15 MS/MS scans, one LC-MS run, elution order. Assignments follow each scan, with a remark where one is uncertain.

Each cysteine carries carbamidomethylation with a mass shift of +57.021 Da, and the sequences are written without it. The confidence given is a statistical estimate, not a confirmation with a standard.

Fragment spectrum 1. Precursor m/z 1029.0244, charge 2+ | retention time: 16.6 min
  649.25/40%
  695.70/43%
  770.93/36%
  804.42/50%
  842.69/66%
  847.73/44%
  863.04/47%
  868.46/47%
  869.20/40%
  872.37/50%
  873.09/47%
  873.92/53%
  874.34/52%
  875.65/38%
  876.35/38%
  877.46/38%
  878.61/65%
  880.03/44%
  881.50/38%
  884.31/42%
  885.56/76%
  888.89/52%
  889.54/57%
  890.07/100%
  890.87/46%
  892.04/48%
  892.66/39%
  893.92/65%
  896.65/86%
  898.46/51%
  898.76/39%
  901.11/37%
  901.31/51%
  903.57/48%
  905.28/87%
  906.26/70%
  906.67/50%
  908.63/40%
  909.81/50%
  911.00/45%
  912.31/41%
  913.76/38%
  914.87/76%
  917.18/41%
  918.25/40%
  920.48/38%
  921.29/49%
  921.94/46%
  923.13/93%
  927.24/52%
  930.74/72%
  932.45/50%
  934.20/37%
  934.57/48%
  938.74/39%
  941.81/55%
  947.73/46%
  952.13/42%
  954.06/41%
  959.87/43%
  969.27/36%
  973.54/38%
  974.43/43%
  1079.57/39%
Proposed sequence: unknown
Measured neutral mass: 2056.034 Da

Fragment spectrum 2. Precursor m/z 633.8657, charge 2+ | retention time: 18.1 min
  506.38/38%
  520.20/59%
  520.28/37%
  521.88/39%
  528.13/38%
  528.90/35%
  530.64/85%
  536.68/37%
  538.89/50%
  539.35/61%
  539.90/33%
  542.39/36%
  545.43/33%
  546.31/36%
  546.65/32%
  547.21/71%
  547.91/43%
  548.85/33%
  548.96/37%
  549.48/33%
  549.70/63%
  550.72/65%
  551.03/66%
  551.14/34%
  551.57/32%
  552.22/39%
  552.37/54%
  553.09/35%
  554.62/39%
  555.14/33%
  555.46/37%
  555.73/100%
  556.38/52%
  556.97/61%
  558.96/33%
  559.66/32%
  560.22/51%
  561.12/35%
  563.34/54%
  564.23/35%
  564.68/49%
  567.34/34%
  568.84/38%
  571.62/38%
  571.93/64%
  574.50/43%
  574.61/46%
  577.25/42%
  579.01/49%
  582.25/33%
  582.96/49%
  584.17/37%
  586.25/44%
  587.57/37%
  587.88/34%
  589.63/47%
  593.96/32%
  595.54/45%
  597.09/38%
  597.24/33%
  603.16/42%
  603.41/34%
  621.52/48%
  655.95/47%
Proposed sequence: not identified
Measured neutral mass: 1265.717 Da

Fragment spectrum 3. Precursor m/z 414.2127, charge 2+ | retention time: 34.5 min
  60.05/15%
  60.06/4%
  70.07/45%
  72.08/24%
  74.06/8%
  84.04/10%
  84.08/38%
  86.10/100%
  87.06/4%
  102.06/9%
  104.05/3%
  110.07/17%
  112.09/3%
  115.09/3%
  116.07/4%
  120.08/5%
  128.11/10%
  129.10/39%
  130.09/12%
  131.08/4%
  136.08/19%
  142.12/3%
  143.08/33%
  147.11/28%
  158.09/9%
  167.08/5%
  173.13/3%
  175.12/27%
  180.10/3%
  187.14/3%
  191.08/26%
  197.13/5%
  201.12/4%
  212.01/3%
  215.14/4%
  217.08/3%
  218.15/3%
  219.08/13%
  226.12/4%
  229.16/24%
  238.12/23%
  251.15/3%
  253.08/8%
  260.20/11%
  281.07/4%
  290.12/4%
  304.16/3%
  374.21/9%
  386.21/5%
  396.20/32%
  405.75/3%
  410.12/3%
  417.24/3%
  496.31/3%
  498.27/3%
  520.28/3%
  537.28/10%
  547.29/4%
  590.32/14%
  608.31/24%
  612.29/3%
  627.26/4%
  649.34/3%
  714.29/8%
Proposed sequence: no peptide assigned
Measured neutral mass: 826.411 Da

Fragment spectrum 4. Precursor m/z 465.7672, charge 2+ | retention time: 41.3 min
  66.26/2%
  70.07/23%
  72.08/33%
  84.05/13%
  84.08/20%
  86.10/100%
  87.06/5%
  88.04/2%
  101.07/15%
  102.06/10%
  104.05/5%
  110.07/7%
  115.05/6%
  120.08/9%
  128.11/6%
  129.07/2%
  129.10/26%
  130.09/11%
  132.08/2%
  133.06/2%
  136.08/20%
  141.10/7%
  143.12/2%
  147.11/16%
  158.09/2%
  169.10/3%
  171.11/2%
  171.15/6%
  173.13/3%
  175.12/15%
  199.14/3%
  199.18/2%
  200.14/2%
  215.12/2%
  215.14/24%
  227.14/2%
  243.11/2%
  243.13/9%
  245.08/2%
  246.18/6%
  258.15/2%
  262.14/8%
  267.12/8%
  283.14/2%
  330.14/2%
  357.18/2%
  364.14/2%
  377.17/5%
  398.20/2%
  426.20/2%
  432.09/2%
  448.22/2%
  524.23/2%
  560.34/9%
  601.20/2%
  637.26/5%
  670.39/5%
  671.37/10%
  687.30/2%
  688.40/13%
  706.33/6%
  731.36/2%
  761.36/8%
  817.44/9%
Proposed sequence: LEQSNIVK
Confidence in the match: very likely, 85%
PTMs: none
Protein: Peptidyl-prolyl cis-trans isomerase FKBP4 (Fkbp4, P30416)
Measured neutral mass: 929.520 Da
Peak identities:
86.10 immonium L/I
72.08 immonium V
129.10 y1-H2O
215.14 a2
84.08 immonium K-NH3
147.11 y1
101.07 immonium Q
688.40 y6
84.05 immonium E-H2O
130.09 y1-NH3
671.37 y6-NH3
102.06 immonium E
560.34 y5
817.44 y7
243.13 b2
246.18 y2
670.39 y6-H2O
87.06 immonium N
330.14 int. QSN

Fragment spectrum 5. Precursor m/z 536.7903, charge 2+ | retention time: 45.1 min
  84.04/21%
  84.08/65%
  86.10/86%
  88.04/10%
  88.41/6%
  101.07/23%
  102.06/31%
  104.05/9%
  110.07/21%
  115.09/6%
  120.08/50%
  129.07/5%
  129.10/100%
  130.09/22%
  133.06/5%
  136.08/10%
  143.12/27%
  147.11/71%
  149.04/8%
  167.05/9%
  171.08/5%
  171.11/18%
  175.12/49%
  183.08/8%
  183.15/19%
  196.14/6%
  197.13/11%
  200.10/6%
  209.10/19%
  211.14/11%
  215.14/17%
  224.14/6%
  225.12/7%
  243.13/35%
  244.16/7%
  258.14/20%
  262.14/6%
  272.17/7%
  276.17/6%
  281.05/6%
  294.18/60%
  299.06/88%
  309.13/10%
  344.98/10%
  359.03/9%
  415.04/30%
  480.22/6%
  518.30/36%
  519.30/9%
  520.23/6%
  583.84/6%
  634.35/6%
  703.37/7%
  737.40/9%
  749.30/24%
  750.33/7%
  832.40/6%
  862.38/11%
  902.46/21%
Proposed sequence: no reliable match
Measured neutral mass: 1071.566 Da

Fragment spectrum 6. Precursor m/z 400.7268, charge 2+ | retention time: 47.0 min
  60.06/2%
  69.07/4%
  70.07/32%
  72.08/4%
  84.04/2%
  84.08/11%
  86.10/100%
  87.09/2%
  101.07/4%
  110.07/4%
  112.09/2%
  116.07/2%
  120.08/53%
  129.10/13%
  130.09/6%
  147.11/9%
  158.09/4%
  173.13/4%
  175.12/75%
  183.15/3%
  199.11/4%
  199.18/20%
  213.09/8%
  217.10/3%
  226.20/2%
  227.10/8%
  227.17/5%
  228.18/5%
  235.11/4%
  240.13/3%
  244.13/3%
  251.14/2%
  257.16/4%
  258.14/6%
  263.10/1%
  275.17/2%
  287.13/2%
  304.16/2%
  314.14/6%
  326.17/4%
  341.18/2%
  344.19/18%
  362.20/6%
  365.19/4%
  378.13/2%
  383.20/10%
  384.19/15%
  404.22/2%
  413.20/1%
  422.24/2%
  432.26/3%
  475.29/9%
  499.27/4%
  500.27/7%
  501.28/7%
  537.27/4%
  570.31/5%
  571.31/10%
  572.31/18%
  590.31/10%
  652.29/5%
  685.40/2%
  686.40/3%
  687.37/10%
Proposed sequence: IPDISQK
Confidence in the match: very likely, 90%
PTMs: none
Protein: SH3-containing GRB2-like protein 3-interacting protein 1 (Sgip1, Q8VD37)
Measured neutral mass: 799.439 Da
Peak identities:
86.10 immonium L/I
70.07 immonium P
344.19 y6++
129.10 y1-H2O
84.08 immonium K-NH3
687.37 y6
590.31 y5
147.11 y1
475.29 y4
258.14 y2-NH3
130.09 y1-NH3
362.20 y3
326.17 b3
257.16 y2-H2O
101.07 immonium Q
183.15 a2
84.04 immonium Q-NH3
275.17 y2
413.20 int. PDIS

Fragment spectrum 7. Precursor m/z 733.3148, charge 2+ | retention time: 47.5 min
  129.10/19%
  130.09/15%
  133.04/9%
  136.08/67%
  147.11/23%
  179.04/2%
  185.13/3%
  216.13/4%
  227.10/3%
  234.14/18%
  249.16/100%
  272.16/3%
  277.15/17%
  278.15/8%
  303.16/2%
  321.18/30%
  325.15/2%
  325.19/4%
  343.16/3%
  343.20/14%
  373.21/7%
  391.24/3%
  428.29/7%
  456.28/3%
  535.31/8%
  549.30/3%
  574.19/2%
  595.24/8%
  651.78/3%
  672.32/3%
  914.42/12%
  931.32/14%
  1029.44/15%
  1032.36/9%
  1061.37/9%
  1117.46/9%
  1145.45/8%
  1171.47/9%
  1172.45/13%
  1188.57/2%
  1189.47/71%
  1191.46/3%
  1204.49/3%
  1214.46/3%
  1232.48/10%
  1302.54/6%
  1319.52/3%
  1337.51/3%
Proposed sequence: unknown
Measured neutral mass: 1464.615 Da

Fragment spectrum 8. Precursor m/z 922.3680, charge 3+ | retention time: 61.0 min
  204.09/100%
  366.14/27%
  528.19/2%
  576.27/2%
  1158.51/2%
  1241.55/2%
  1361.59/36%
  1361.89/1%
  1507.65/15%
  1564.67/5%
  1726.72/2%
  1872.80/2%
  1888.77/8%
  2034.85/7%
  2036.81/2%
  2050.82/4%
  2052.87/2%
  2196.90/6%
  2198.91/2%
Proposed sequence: none found
Measured neutral mass: 2764.082 Da

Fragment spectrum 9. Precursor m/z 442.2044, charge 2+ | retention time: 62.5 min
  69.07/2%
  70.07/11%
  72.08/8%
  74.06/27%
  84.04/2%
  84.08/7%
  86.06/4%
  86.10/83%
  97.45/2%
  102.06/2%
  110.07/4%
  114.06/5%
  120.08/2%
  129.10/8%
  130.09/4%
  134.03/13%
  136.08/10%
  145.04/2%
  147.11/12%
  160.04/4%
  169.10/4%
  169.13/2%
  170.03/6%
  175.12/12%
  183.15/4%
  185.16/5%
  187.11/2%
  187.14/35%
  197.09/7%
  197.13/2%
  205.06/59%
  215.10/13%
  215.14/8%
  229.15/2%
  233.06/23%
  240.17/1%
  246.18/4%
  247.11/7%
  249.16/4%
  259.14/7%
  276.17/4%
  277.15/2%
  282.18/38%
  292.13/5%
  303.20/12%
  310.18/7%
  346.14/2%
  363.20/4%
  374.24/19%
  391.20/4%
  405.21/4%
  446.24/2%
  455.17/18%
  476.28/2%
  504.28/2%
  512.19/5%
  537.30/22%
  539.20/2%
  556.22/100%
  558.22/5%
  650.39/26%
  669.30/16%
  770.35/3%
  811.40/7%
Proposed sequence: no reliable match
Measured neutral mass: 882.394 Da

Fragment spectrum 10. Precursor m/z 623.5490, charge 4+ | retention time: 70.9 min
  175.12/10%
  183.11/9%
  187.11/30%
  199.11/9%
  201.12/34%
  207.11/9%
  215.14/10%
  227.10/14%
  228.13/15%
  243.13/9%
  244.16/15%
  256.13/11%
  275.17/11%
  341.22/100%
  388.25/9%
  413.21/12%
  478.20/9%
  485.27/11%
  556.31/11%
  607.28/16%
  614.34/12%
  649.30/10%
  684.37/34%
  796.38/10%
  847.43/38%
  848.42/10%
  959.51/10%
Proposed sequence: VGEVCHITCKPEYAYGAAGSPPK
Confidence in the match: very likely, 90%
PTMs: only the fixed ones
Protein: Peptidyl-prolyl cis-trans isomerase FKBP4 (Fkbp4, P30416)
Measured neutral mass: 2490.167 Da
Peak identities:
341.22 y3
847.43 y9
684.37 y8
244.16 y2
227.10 int. PE
485.27 y5
556.31 y6
215.14 int. IT
199.11 int. PE-CO

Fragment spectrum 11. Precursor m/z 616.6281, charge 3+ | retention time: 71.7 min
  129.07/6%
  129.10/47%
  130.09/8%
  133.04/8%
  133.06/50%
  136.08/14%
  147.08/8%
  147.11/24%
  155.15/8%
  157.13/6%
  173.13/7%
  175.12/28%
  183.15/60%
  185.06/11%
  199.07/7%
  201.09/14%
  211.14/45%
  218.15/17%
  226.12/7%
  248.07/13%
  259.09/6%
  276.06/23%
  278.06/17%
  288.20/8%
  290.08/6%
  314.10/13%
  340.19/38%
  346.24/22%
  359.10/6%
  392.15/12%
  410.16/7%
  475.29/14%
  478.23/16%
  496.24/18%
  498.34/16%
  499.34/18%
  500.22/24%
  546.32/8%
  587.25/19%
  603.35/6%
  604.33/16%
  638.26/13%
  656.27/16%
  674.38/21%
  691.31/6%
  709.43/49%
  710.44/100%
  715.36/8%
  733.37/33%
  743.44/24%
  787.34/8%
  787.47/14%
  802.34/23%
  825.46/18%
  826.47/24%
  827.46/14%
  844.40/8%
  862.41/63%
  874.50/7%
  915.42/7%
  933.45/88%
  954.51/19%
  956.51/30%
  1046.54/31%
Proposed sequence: unidentified
Measured neutral mass: 1846.862 Da

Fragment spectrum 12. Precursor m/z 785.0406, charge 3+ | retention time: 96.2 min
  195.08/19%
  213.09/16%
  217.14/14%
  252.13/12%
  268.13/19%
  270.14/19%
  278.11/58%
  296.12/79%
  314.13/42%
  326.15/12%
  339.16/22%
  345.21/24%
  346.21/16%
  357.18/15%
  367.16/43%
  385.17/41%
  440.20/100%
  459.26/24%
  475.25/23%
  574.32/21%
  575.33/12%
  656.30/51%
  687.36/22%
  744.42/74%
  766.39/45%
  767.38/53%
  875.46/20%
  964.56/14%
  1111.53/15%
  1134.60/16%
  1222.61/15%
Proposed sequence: no confident match
Measured neutral mass: 2352.100 Da

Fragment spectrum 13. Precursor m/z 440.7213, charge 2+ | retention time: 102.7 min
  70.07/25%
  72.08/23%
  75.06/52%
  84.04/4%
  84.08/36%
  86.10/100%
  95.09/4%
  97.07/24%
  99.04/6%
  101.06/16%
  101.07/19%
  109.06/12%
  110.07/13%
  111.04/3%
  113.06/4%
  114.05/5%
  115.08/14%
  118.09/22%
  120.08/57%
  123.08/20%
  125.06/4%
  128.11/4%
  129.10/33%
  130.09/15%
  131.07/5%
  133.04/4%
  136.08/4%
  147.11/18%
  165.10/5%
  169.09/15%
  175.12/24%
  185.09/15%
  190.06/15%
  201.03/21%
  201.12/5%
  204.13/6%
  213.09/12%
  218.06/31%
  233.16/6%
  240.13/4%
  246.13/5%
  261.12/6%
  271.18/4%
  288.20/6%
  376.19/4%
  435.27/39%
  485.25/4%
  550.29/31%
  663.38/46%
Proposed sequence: GCLDFLR
Confidence in the match: very likely, 90%
PTMs: only the fixed ones
Measured neutral mass: 879.428 Da
Peak identities:
86.10 immonium L/I
120.08 immonium F
663.38 y5
435.27 y3
550.29 y4
218.06 b2
175.12 y1
190.06 a2
288.20 y2
133.04 immonium C(cam)
376.19 int. LDF
271.18 y2-NH3

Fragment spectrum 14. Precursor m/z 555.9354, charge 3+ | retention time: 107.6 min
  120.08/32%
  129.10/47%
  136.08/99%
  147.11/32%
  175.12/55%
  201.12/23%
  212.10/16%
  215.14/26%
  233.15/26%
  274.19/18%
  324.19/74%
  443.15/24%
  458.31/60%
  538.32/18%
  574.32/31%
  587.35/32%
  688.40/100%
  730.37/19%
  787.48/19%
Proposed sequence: none found
Measured neutral mass: 1664.784 Da

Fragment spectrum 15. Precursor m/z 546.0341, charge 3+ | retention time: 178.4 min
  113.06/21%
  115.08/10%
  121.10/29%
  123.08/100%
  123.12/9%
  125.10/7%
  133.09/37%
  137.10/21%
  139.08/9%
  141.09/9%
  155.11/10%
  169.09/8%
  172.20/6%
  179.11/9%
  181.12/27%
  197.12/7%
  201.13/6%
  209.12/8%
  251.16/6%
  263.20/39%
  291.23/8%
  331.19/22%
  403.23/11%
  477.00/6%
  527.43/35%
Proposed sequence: unidentified
Measured neutral mass: 1635.080 Da

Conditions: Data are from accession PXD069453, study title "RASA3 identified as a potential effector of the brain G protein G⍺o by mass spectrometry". In terms of species, the sample is from Mus musculus. Experimental condition: material: whole brain lysate immunoprecipitate; treatment: control IgG IP; extract: gel plug in-gel tryptic digest. The proteins had been digested by trypsin. Analysis was carried out on Q Exactive Plus.